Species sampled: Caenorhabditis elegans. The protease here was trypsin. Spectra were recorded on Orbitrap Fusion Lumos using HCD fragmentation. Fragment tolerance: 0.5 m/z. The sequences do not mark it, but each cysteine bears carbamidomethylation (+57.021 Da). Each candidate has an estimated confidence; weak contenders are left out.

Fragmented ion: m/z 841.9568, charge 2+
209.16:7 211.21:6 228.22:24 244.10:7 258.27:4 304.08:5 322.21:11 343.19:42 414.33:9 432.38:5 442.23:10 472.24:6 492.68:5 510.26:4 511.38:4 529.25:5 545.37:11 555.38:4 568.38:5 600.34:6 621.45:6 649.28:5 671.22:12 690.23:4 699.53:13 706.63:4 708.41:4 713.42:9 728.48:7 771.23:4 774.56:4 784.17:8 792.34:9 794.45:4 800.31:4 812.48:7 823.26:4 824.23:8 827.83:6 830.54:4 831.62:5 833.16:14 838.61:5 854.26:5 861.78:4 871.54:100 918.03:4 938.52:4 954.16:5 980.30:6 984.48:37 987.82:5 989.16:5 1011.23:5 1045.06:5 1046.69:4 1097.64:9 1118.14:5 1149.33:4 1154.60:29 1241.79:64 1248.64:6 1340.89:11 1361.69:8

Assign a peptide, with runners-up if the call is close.
* VQDVSGLLPNDLKER, secure, 99%

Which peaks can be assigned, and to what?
{"y7": 871.54, "y11": 1241.79, "b3": 343.19, "y8": 984.48, "y10": 1154.60, "b2": 228.22, "prec-18^2+": 833.16, "b7": 699.53, "y12^2+": 671.22, "y4": 545.37, "y12": 1340.89, "b4": 442.23, "y14^2+": 792.34, "a4 or y3-18": 414.33, "y9": 1097.64, "b13-18": 1361.69, "y13^2+": 728.48, "b8": 812.48, "y11^2+": 621.45, "b2-17": 211.21, "b6-18": 568.38, "b5": 529.25, "y2": 304.08, "y3": 432.38, "b5-18": 511.38, "b8-18": 794.45, "y6": 774.56}

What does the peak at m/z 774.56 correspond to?
Peak at m/z 774.56, assigned y6: the last 6 residues (NDLKER), charge 1+.

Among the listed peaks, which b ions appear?
b2, b3, b4, b5, b7 and b8.